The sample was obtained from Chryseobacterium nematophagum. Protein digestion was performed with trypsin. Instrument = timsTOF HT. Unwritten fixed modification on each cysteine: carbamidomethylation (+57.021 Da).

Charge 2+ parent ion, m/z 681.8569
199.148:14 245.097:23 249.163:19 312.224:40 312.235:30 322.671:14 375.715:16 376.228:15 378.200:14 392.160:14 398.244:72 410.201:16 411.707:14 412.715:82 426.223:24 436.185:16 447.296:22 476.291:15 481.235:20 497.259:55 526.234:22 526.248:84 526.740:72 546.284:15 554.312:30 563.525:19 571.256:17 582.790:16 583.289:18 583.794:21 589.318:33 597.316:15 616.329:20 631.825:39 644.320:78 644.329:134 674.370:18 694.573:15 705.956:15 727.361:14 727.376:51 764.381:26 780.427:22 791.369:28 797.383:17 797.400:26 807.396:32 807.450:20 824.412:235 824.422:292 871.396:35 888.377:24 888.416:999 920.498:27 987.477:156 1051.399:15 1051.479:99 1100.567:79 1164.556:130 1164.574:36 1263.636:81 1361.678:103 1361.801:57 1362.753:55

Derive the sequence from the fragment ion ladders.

The precursor sits at m/z 681.8569 with charge 2+, so the neutral mass is 1361.699 Da.

y series | from C-terminus | start H2O + H+ (19.018):
y(n) 426.223: +407.205 = a gap, left open
y(n) 497.259: +71.036 = A
y(n) 644.329: +147.070 = F
y(n) 791.369: +147.040 = M(+15.99)
y(n) 888.416: +97.047 = P
y(n) 1051.479: +163.063 = Y
y(n) 1164.556: +113.077 = L/I
y(n) 1263.636: +99.080 = V
Intact peptide (MH+) less the final y ion: 99.07 = V

b series | from N-terminus | start H+ (1.007):
b2 199.148: +198.141 = maybe V + V
b3 312.224: +113.076 = L/I

So far the sequence reads VVLYPM[+15.9949]FA[407.205], with masses in place of the unread parts. L = Leu or Ile.

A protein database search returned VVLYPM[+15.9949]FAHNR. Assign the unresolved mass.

407.205 = HNR (calculated 407.203)
The peptide's calculated mass is 1361.691 Da.

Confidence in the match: 0.99
Fragment annotation: 426.22: y3, 497.26: y4, 644.33: y5, 322.67: y5++, 791.37: y6, 888.42: y7, 1051.48: y8, 526.25: y8++, 1164.56: y9, 582.79: y9++, 1263.64: y10, 199.15: b2, 312.22: b3, 824.42: y7-CH4SO, 871.40: y7-NH3, 1100.57: y9-CH4SO, 245.10: internal-PM[+15.9949], 376.23: internal-VLY, 583.29: y9++ isotope, 583.79: y9++ 2nd isotope